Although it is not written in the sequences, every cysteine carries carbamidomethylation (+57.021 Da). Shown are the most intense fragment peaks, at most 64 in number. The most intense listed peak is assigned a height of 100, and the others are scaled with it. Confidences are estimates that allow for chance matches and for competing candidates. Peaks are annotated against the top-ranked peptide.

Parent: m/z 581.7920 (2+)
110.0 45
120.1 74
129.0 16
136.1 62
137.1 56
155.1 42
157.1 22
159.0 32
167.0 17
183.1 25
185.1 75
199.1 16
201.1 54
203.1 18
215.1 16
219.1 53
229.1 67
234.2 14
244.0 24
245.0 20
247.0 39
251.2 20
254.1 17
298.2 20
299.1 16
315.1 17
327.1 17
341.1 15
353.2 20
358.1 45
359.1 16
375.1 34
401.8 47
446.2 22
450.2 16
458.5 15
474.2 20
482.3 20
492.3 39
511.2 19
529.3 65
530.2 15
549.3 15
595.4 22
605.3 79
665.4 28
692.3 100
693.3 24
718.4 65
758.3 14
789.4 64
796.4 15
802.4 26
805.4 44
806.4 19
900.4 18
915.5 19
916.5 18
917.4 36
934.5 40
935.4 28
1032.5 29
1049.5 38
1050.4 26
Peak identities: 185.1: y(1) +R(+10), 529.3: y(4) +GTW, 692.3: y(5) +Y, 805.4: y(6) +L, 934.5: y(7) +E, 1049.5: y(8) +D, 229.1: b(2) +LD, 358.1: b(3) +E, 167.0: y(1)-H2O, 353.2: y(2)-H2O, 511.2: y(4)-H2O, 1032.5: y(8)-NH3, 201.1: a(2), 136.1: immonium Y, 159.0: immonium W, 530.2: y(4) isotope, 693.3: y(5) isotope, 806.4: y(6) isotope, 935.4: y(7) isotope, 1050.4: y(8) isotope
Candidate sequences:
1. LDELYGTWR(+10) | 99%
Mods: a heavy SILAC label on R9 | Formula: C47[13C]6H77N9[15N]4O16 | Calculated mass: 1161.5694 Da | Mass error: +0.0 ppm | Share of listed intensity explained: 40% | Backbone bonds with an ion: 6 of 8 | Neutral mass: 1161.569 Da | Order not shown by the fragments: G6-W8

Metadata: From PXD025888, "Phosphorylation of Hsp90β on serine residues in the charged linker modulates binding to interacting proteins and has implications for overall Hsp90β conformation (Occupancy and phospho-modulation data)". The material is from Homo sapiens. Spectra were acquired on Orbitrap Fusion. Fragments were measured at unit resolution, so match them within 0.5 m/z.